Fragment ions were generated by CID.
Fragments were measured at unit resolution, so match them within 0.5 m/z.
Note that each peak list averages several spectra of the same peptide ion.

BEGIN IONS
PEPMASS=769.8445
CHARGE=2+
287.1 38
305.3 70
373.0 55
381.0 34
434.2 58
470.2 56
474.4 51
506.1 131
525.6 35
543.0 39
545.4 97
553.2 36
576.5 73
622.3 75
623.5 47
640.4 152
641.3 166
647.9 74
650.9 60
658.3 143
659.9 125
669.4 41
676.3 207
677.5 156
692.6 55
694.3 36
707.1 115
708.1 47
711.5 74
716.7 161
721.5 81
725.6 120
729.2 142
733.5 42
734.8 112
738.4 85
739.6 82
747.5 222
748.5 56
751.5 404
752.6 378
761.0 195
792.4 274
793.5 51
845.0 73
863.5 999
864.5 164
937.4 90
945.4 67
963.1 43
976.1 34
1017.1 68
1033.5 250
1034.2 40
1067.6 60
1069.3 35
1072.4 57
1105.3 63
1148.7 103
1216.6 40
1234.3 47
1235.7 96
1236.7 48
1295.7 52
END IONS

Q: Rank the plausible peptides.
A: DSTSDGIADTAAESAK (99%)

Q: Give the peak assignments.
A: 305.3 [y3], 434.2 [y4], 576.5 [y6], 792.4 [y8], 863.5 [y9], 1033.5 [y11], 1148.7 [y12], 1235.7 [y13], 506.1 [b5], 676.3 [b7], 747.5 [b8], 659.9 [y14-H2O^2+], 545.4 [b6-H2O], 658.3 [b7-H2O], 945.4 [b10-H2O], 1216.6 [b13-H2O], 761.0 [prec-H2O^2+], 748.5 [b8 M+1], 793.5 [y8 M+1], 864.5 [y9 M+1], 1236.7 [y13 M+1]

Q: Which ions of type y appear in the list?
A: y3, y4, y6, y8, y9, y11, y12 and y13.